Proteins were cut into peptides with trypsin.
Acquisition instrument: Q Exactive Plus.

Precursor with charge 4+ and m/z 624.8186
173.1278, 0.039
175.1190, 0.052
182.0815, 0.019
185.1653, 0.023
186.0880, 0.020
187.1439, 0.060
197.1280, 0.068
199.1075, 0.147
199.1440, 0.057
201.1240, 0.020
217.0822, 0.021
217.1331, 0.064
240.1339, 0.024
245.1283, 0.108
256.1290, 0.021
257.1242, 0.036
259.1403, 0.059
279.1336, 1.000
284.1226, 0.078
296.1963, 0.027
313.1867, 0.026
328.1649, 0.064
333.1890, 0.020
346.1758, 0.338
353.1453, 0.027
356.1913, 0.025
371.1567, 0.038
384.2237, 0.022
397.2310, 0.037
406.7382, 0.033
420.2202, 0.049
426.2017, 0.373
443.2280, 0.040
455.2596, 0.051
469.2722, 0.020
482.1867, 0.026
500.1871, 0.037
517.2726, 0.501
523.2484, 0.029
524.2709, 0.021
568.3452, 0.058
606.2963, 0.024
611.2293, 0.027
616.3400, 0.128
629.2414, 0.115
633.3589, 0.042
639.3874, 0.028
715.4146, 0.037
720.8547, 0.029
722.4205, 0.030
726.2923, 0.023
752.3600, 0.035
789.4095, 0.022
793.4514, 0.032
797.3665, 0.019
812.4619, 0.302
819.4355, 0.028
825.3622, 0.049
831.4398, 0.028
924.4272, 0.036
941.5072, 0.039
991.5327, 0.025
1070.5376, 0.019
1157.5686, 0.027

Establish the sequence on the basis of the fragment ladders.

Charge 4+ and m/z 624.8186 put the neutral mass of the precursor at 2495.245 Da.

From a start of water plus a proton (19.018), the y ions read from the C-terminal end:
y1 175.1190: +156.1012 = R
y3 333.1890: +158.0700 = tentatively A + S, or G + T, order unknown
y4 420.2202: +87.0312 = S
y5 517.2726: +97.0524 = P
y6 616.3400: +99.0674 = V
y7 715.4146: +99.0746 = V
y8 812.4619: +97.0473 = P
y9 941.5072: +129.0453 = E
y10 1070.5376: +129.0304 = E
y11 1157.5686: +87.0310 = S
What remains between the final y ion and the whole peptide (MH+)? 1338.68 = an unresolved gap

b ladder from the N-terminus, baseline proton = 1.007:
b2 199.1440: +198.1367 = a gap consistent with V + V
b3 313.1867: +114.0427 = N
b4 384.2237: +71.0370 = A
b5 455.2596: +71.0359 = A
b6 568.3452: +113.0856 = L/I
b7 639.3874: +71.0422 = A

The complement of y 1157.5686 lies 700.30 from b 639.3874: an unresolved gap

Putting the steps together: [198.1367 Da]NAALA[700.30 Da]SEEPVVPS[158.0700 Da]R. This is not a full sequence. I and L are not distinguished.

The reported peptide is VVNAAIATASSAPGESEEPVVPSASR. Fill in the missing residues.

VV accounts for the 198.1367 gap (calc. 198.137).
TASSAPGE accounts for the 700.30 gap (calc. 700.303).
AS accounts for the 158.0700 gap (calc. 158.069).
Its calculated mass is 2495.250 Da, and the precursor gives 2495.245.

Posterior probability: 99%
Matched peaks: 175.1190 y1, 199.1440 b2, 245.1283 y2-NH3, 256.1290 internal SAP, 257.1242 internal NAA, 259.1403 y5²⁺, 284.1226 internal PGE, 296.1963 internal PVV, 313.1867 b3, 333.1890 y3, 356.1913 internal VNAA, 371.1567 internal PGES, 384.2237 b4, 406.7382 y8²⁺, 420.2202 y4, 455.2596 b5, 517.2726 y5, 568.3452 b6, 616.3400 y6, 629.2414 internal PGESEE, 639.3874 b7, 715.4146 y7, 720.8547 y14²⁺, 722.4205 b8-H2O, 793.4514 b9-H2O, 812.4619 y8, 941.5072 y9, 1070.5376 y10, 1157.5686 y11